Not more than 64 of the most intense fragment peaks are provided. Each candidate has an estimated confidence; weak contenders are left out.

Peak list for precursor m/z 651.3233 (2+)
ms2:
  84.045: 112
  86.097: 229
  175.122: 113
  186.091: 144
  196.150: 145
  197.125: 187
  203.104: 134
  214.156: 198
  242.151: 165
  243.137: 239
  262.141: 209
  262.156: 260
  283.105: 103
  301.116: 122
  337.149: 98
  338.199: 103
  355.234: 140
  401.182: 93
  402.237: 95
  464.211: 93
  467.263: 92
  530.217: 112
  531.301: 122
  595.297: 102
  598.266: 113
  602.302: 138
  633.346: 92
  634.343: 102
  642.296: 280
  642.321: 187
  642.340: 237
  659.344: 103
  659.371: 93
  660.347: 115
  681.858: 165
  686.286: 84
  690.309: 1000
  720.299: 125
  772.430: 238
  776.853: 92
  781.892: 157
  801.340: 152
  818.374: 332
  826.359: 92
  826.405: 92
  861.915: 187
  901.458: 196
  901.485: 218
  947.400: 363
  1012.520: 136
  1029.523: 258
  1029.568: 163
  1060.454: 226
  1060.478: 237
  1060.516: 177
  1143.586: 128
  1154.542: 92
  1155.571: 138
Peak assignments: 175.122 is y1 +R, 262.156 is y2 +S, 464.211 is y4 +SD, 690.309 is y6 +PE, 818.374 is y7 +Q, 947.400 is y8 +E, 1060.478 is y9 +L, 242.151 is b2 +QL, 355.234 is b3 +L, 337.149 is y6-NH3²⁺, 801.340 is y7-NH3, 1155.571 is y10-H2O, 595.297 is b5-NH3, 214.156 is a2, 642.321 is precursor-H2O²⁺, 84.045 is immonium E-H2O, 86.097 is immonium L/I
Putative IDs: {"QLLEQPESDSR": 0.99}
Theoretical neutral mass: 1300.6259 Da
Bond coverage: 7 of 10
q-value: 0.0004
Protein: Utrophin (UTRN, P46939)
Organism: Homo sapiens
Observed mass: 1300.632 Da
Order taken from the database: Q1-L2, P6-E7, S8-D9

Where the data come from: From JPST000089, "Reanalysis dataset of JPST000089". Species sampled: Homo sapiens. Peptides were identified with three search engines combined by a search-engine-independent score at 1% false discovery rate. Runs appear to be repeated analyses of one cell line without experimental groups. Experimental condition: strain: TIG-120; material: dermal fibroblast cells. Digestion of the proteins employed trypsin. Mass spectrometer used: TripleTOF 5600.